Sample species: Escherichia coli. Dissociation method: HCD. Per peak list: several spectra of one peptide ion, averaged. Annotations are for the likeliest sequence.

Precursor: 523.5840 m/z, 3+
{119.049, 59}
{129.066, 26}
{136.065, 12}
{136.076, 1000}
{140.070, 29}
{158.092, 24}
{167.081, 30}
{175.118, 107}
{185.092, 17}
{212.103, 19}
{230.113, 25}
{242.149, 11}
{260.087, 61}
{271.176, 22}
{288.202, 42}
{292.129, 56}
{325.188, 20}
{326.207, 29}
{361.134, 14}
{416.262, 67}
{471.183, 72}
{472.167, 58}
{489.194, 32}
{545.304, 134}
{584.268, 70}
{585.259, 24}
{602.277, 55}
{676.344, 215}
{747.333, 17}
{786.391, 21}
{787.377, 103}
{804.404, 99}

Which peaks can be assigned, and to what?
imm Y = 136.076, y1-NH3 = 158.092, y1 = 175.118, b2-H2O = 212.103, b2 = 230.113, int(QI) = 242.149, int(SGD) = 260.087, y2-NH3 = 271.176, y2 = 288.202, int(YQ) = 292.129, int(TSGD) = 361.134, y3 = 416.262, b5-H2O = 471.183, b5-NH3 = 472.167, b5 = 489.194, y4 = 545.304, b6-H2O = 584.268, b6 = 602.277, y5 = 676.344, b7-H2O = 747.333, y6-H2O = 786.391, y6-NH3 = 787.377, y6 = 804.404

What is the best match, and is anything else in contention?
QTSGDLYQMEQIR
Confidence in the match: near certain, 99%
Could also be: none